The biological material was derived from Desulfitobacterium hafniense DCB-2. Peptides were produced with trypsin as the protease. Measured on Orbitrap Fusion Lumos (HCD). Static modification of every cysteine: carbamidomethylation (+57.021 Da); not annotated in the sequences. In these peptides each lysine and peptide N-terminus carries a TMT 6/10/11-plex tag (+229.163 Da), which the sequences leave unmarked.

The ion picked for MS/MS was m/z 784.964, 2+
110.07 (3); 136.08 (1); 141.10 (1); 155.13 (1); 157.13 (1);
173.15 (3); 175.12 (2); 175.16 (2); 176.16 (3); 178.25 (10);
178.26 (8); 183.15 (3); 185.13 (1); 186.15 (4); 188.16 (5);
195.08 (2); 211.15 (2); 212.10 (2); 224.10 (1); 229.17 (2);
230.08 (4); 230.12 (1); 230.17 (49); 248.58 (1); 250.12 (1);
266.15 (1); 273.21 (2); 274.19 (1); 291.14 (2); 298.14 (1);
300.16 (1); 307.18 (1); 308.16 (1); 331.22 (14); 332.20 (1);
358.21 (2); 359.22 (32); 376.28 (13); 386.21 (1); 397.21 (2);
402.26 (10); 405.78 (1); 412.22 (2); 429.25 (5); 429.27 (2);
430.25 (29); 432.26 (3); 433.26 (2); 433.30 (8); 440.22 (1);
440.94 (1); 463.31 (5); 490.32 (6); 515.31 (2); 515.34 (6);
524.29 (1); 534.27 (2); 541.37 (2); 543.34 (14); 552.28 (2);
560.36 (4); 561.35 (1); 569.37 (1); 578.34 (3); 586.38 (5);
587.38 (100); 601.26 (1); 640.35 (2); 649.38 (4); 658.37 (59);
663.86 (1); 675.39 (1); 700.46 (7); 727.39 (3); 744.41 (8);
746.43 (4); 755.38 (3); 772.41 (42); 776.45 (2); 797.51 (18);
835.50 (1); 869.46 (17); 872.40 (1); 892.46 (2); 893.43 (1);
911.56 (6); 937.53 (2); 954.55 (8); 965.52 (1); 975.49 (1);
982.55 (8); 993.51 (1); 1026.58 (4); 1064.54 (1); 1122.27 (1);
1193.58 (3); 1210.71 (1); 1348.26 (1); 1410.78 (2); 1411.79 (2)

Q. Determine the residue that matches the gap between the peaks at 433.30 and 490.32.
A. The two peaks differ by 57.02; this matches glycine (G), residue mass 57.02.

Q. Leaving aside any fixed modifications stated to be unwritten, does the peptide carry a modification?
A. None.

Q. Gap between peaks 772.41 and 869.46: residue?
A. A residue mass of 97.05, that of proline (P), matches the observed gap of 97.05.

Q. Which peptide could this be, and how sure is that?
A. EALDNPLPGGK [99%]

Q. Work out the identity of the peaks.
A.
ion	m/z
int AL-CO	157.13
int PL-CO	183.15
int AL	185.13
int PL	211.15
int NP	212.10
int DN	230.08
intact tag	230.17
int ALD	300.16
a1	331.22
b1	359.22
y1	376.28
a2	402.26
b2	430.25
y2	433.30
int LDNP	440.22
y3	490.32
a3	515.34
b3	543.34
y4-H2O	569.37
y4	587.38
b4-H2O	640.35
b4	658.37
y5	700.46
a5	744.41
b5-NH3	755.38
b5	772.41
prec-NH3++	776.45
y6	797.51
b6	869.46
y7	911.56
a7	954.55
b7-NH3	965.52
b7	982.55
y8	1026.58
y10	1210.71

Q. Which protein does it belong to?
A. DNA topoisomerase (Dhaf_3236, B8G1K2), residues 372 to 382.

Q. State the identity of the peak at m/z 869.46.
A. The ion b6 gives the peak at m/z 869.46; it corresponds to the first 6 residues (EALDNP), charge 1+.

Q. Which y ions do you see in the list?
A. y1, y2, y3, y4, y5, y6, y7, y8 and y10.